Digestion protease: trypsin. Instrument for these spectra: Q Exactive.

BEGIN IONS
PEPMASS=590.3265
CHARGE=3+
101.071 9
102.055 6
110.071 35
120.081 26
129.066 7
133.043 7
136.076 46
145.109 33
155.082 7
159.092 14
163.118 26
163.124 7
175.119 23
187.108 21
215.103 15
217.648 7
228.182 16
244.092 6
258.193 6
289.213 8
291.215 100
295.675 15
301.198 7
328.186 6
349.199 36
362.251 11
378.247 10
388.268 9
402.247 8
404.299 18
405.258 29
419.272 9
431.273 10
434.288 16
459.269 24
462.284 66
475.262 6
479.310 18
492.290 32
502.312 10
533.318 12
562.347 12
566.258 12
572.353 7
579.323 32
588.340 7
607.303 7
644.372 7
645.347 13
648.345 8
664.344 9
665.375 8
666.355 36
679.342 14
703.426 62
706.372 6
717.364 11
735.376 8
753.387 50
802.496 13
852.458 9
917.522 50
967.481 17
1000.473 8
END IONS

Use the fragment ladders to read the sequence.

With a charge of 3+, the precursor at m/z 590.3265 amounts to 1767.958 Da as a neutral molecule.

We read the y series from the C-terminus, starting from water plus a proton (19.018):
y1 291.215: +272.197 = K(+144.10)
y2 405.258: +114.043 = N
y3 492.290: +87.032 = S
y4 579.323: +87.033 = S
y5 666.355: +87.032 = S
y6 753.387: +87.032 = S
y7 852.458: +99.071 = V
y8 967.481: +115.023 = D
What is left from the last y ion to MH+: 801.48 = a stretch of undetermined residues

From a start of one proton (1.007), the b ions read from the N-terminal end:
b2 349.199: +348.192 = a gap that fits F + G, after taking off the terminal +144.10 (order open)
b3 462.284: +113.085 = L/I
b5 703.426: +241.142 = a gap that fits L/I + Q (order open)
b6 802.496: +99.070 = V
b7 917.522: +115.026 = D

Putting the steps together: [gap 348.192]L[gap 241.142]VDVSSSSNK[iTRAQ4plex]. This is not a full sequence. L is written for L/I.

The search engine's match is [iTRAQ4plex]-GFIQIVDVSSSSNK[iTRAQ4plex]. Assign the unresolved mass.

[iTRAQ4plex]-GF accounts for the 348.192 gap (calc. 348.192).
QI accounts for the 241.142 gap (calc. 241.143).
Peptide mass: 1767.961 Da (calculated).

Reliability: 0.99
Assignments: 101.071 [Q immonium]; 120.081 [F immonium]; 145.109 [whole tag]; 187.108 [int(VS)]; 215.103 [int(VD)]; 291.215 [y_1]; 328.186 [int(IVD)]; 349.199 [b_2]; 405.258 [y_2]; 434.288 [a_3]; 462.284 [b_3]; 475.262 [y_3-NH3]; 492.290 [y_3]; 579.323 [y_4]; 645.347 [y_11-H2O^2]; 648.345 [y_5-H2O]; 666.355 [y_5]; 703.426 [b_5]; 735.376 [y_6-H2O]; 753.387 [y_6]; 802.496 [b_6]; 852.458 [y_7]; 917.522 [b_7]; 967.481 [y_8]